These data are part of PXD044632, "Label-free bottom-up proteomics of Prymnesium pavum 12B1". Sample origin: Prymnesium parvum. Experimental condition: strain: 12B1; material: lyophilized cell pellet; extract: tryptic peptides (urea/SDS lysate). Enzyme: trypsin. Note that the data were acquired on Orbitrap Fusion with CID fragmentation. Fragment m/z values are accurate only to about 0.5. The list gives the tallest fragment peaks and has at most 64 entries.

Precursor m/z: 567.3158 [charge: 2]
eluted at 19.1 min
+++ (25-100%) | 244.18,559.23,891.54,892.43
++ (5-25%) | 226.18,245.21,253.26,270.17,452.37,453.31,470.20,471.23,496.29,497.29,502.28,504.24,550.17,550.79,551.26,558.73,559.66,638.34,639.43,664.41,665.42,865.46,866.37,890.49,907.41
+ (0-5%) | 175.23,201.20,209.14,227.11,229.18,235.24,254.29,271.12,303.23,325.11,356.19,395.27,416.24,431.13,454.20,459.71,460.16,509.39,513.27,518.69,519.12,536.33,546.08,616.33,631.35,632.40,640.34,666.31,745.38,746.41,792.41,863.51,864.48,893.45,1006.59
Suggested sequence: LRPEPAPEPK [99%]
Mods: none; Chemical formula: C51H84N14O15; Calculated monoisotopic mass: 1132.6241 Da; Matched intensity: 33%; Backbone bonds with an ion: 4 of 9; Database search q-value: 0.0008; Protein: Uncharacterized protein (AB1Y20_003643, A0AB34J7N9); Location: 71-80; Stretches of unproven order: L1-R2, P3-E4, P5-A6, P7-E8, P9-K10
Marked peaks: 226.18 (y2-H2O+); 244.18 (y2+); 253.26 (b2-NH3+); 270.17 (b2+); 356.19 (y3-NH3+); 453.31 (y4-NH3+); 470.20 (y4+); 496.29 (b4+); 559.23 (parent-NH3++); 638.34 (y6+); 664.41 (b6+); 864.48 (y8+); 890.49 (b8+)